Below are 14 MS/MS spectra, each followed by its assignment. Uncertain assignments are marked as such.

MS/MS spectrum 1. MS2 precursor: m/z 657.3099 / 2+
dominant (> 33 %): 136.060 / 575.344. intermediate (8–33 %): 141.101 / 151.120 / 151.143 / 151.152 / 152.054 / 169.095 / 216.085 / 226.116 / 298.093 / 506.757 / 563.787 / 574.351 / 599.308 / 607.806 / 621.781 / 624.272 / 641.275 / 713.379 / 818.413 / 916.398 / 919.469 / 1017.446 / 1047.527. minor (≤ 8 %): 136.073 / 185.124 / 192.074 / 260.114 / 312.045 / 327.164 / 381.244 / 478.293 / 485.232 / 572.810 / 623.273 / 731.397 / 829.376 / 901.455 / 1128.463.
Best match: APQTSSS(+79.97)PPPVR(+10.01)
Confidence: 55%
Not ruled out: APQTSS(+79.97)SPPPVR(+10.01), probability 45%
Same sequence; the site is what is uncertain.
Fragment annotation for the leading candidate:
575.344  y5
1017.446  y9
226.116  int PQ
621.781  y11 2+
919.469  y9-H3PO4
141.101  a2
916.398  y8
169.095  b2
1047.527  y10-H3PO4
641.275  b7-H3PO4
381.244  y3
185.124  y1
478.293  y4
1128.463  y10-NH3
327.164  int PQT
485.232  b5
731.397  y7-H3PO4
829.376  y7

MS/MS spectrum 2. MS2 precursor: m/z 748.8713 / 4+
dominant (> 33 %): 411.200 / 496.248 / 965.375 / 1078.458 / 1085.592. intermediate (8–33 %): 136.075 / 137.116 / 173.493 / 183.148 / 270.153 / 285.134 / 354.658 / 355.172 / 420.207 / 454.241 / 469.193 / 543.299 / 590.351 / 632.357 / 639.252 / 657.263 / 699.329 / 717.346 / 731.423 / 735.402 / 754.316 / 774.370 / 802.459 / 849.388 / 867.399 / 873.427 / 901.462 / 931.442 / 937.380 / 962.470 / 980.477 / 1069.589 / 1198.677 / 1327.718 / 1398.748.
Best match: FHDTSS(+79.97)PLLISGTSAAELPWAVK(+8.01)PEDK(+8.01)
Confidence: 75%
Not ruled out: FHDTS(+79.97)SPLLISGTSAAELPWAVK(+8.01)PEDK(+8.01), probability 20%; FHDT(+79.97)SSPLLISGTSAAELPWAVK(+8.01)PEDK(+8.01), probability 5%
Same sequence; the site is what is uncertain.
Fragment annotation for the leading candidate:
1085.592  y9
496.248  y4
965.375  b8
1078.458  b9
632.357  y5
901.462  y17 2+
657.263  b6-H3PO4
543.299  y9 2+
454.241  int PWAV
1198.677  y10
802.459  y7
137.116  y1-H2O
285.134  b2
867.399  b8-H3PO4
735.402  y13 2+
731.423  y6
754.316  b7-H3PO4
937.380  a8
1398.748  y12
590.351  int PWAVK(+8.01)
1327.718  y11
270.153  y2
355.172  int PWA
980.477  b9-H3PO4

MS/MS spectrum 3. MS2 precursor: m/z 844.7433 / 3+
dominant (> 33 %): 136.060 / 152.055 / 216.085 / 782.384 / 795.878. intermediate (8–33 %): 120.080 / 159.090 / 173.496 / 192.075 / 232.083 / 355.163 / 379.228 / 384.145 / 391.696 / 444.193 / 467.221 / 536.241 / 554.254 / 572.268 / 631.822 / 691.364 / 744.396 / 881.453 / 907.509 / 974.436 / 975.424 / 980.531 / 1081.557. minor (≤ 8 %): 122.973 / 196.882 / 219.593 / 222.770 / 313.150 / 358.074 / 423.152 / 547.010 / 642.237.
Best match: unidentified

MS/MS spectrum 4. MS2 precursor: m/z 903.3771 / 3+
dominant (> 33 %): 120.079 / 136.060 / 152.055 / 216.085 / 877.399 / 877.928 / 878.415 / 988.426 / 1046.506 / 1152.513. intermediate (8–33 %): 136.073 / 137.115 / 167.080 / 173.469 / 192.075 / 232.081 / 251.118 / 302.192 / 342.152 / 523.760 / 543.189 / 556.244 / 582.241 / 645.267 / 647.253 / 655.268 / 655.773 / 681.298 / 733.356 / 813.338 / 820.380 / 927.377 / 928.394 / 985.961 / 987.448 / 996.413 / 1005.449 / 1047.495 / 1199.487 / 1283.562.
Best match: FGHVDQENS(+79.97)PSFMFQGSSNTEFK(+8.01)
Confidence: 90%
Not ruled out: FGHVDQENSPS(+79.97)FMFQGSSNTEFK(+8.01), probability 10%
Same sequence; the site is what is uncertain.
Modifications: phosphorylation on S9 and a heavy SILAC label on K23 | Calculated mass: 2707.1141 Da | Precursor mass error: -1.7 ppm | Backbone bonds with an ion: 11 of 22
Fragment annotation for the leading candidate:
877.399  y8
878.415  y8 M+1
120.079  immonium F
1152.513  y10
988.426  y9-NH3
1005.449  y9
302.192  y2
1283.562  y11
927.377  b8
820.380  y7
556.244  b5
342.152  b3
733.356  y6
996.413  b9-H3PO4
928.394  b8 M+1
987.448  y9-H2O
813.338  b7
137.115  y1-H2O

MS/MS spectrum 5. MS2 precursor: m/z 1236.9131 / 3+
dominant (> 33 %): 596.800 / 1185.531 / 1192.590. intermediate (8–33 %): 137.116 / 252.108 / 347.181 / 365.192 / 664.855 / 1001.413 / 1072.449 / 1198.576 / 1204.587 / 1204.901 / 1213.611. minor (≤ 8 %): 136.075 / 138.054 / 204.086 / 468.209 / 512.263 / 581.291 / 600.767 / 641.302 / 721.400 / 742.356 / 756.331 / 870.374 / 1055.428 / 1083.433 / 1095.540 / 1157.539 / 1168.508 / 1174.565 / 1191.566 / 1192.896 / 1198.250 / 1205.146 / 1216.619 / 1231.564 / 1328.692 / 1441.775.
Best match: none found

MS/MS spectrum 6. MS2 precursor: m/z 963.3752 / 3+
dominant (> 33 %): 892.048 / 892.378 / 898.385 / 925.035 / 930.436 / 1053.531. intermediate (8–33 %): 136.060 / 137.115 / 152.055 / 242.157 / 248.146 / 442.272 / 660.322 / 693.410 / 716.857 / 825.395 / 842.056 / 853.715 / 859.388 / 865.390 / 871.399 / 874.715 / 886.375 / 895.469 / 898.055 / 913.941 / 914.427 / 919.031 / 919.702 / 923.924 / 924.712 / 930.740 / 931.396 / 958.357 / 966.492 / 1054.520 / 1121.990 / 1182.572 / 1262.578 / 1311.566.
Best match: unassigned

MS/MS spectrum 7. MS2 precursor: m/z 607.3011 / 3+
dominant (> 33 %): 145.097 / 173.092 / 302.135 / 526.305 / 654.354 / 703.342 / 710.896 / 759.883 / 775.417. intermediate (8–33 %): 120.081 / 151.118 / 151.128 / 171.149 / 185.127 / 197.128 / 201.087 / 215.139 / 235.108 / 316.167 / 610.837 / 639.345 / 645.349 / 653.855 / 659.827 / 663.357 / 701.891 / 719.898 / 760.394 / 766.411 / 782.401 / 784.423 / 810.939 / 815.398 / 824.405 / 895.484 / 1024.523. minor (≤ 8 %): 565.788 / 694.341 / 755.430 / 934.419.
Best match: TAEISSTALR(+10.01)SS(+79.97)PIMR(+10.01)
Confidence: 75%
Not ruled out: TAEISSTALR(+10.01)S(+79.97)SPIMR(+10.01), probability 20%
Same sequence; the site is what is uncertain.
Fragment annotation for the leading candidate:
145.097  a2
654.354  y12-H3PO4 2+
173.092  b2
703.342  y12 2+
526.305  y4
775.417  y14-H3PO4 2+
302.135  b3
710.896  y13-H3PO4 2+
759.883  y13 2+
185.127  y1
824.405  y14 2+
659.827  y11 2+
760.394  y13 2+ M+1
610.837  y11-H3PO4 2+
815.398  y14-H2O 2+
316.167  y2
810.939  y15-H3PO4 2+
201.087  int AE
565.788  y9 2+
694.341  y12-H2O 2+

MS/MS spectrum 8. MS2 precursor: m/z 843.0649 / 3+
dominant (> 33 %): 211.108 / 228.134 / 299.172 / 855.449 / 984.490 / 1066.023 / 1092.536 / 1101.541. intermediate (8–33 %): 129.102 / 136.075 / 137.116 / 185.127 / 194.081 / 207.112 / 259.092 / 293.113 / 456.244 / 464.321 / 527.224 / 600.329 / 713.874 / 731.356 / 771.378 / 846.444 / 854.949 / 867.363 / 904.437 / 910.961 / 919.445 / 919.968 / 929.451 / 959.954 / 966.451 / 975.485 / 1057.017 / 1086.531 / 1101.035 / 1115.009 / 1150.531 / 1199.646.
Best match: unknown

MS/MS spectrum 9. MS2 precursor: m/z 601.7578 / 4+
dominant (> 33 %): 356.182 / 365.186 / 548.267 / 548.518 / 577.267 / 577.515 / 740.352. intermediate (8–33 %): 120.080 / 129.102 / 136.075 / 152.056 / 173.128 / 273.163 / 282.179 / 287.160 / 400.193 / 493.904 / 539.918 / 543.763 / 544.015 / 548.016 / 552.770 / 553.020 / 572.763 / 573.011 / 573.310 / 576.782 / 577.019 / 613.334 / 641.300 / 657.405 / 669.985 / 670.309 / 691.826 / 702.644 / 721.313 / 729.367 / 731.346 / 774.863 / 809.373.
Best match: unidentified

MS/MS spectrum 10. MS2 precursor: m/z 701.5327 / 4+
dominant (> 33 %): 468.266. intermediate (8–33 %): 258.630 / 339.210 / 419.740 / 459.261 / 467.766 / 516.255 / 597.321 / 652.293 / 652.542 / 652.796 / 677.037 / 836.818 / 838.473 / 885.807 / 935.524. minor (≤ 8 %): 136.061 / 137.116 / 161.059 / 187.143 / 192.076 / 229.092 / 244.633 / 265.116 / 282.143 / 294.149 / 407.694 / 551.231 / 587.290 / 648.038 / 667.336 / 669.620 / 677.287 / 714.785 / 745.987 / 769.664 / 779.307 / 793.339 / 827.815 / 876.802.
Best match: unidentified

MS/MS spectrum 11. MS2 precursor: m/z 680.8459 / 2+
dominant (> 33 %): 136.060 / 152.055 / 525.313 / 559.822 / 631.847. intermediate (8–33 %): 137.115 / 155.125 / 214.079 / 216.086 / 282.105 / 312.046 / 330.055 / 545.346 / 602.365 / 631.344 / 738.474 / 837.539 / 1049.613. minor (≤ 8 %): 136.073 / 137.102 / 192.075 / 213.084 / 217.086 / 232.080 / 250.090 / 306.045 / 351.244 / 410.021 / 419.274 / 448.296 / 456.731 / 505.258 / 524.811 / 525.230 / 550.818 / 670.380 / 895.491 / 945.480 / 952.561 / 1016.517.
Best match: SGS(+79.97)PDVK(+8.01)GPPPVK(+8.01)
Confidence: 95%
Modifications: phosphorylation on S3, a heavy SILAC label on K7 and a heavy SILAC label on K13 | Calculated mass: 1359.6770 Da | Precursor mass error: +0.2 ppm | Backbone bonds with an ion: 9 of 12
Fragment annotation:
631.847  prec-H3PO4 2+
525.313  y10 2+
559.822  y11-H3PO4 2+
602.365  y6
1049.613  y10
738.474  y7
137.115  y1-H2O
214.079  b3-H3PO4
155.125  y1
837.539  y8
545.346  y5
351.244  y3
419.274  y8 2+
213.084  int PD
448.296  y4
456.731  b10-H3PO4 2+
952.561  y9
505.258  b11-H3PO4 2+

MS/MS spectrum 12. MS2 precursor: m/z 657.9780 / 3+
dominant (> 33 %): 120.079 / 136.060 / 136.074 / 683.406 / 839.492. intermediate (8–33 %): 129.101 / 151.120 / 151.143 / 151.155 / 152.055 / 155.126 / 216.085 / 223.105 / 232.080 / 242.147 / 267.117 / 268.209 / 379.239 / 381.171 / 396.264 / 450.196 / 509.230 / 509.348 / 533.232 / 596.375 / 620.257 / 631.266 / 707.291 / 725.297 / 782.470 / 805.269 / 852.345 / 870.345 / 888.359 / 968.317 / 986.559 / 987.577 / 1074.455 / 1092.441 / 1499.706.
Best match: S(+79.97)STPPGESYFGVSSLQLK(+8.01)
Confidence: 35%
Not ruled out: SST(+79.97)PPGESYFGVSSLQLK(+8.01), probability 35%; SS(+79.97)TPPGESYFGVSSLQLK(+8.01), probability 25%
Same sequence; the site is what is uncertain.
Fragment annotation for the leading candidate:
120.079  immonium F
839.492  y8
683.406  y6
136.074  immonium Y
888.359  b9-H3PO4
596.375  y5
986.559  y9
381.171  int PPGE
782.470  y7
725.297  b8-H3PO4
268.209  y2
242.147  int LQ
805.269  b8-H2O
509.348  y4
396.264  y3
1092.441  b11-H3PO4
509.230  b6-H3PO4
968.317  b9-H2O
987.577  y9 M+1
631.266  int PPGESY
155.126  y1
379.239  y3-NH3

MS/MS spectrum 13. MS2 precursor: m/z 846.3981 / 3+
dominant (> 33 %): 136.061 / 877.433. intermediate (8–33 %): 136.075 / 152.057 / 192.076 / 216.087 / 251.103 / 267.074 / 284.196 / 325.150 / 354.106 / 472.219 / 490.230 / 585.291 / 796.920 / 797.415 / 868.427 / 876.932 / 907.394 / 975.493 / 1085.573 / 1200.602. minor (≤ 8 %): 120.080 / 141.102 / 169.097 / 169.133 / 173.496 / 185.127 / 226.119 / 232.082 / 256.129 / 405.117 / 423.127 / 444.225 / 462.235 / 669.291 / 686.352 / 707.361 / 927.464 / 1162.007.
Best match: no reliable match

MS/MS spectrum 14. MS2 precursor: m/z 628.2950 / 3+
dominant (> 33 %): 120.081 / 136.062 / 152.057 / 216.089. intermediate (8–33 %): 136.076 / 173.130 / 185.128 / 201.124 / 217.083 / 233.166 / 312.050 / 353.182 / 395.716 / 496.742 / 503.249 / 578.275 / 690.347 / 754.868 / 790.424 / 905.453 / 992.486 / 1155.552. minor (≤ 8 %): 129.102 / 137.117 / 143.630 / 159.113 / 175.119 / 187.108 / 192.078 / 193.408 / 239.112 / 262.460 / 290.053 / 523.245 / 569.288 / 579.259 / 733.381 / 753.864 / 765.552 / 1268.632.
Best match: LFQQIYSDGS(+79.97)DEVK(+8.01)R(+10.01)
Confidence: 99%
Modifications: phosphorylation on S10, a heavy SILAC label on K14 and a heavy SILAC label on R15 | Calculated mass: 1881.8629 Da | Precursor mass error: +0.2 ppm | Backbone bonds with an ion: 1 of 14
Fragment annotation:
120.081  immonium F
136.076  immonium Y
233.166  a2
992.486  y9-H3PO4
578.275  y10-H3PO4 2+
395.716  y7-H3PO4 2+
905.453  y8-H3PO4
790.424  y7-H3PO4
1155.552  y10-H3PO4
185.128  y1
496.742  y9-H3PO4 2+
1268.632  y11-H3PO4
733.381  y6-H3PO4

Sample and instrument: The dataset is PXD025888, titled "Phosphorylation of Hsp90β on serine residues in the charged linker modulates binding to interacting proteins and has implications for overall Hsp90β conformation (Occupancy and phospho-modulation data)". Derived from Homo sapiens. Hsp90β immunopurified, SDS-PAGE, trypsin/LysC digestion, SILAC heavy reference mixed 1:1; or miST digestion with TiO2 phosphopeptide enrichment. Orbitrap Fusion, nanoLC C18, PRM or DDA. Measured on Orbitrap Fusion.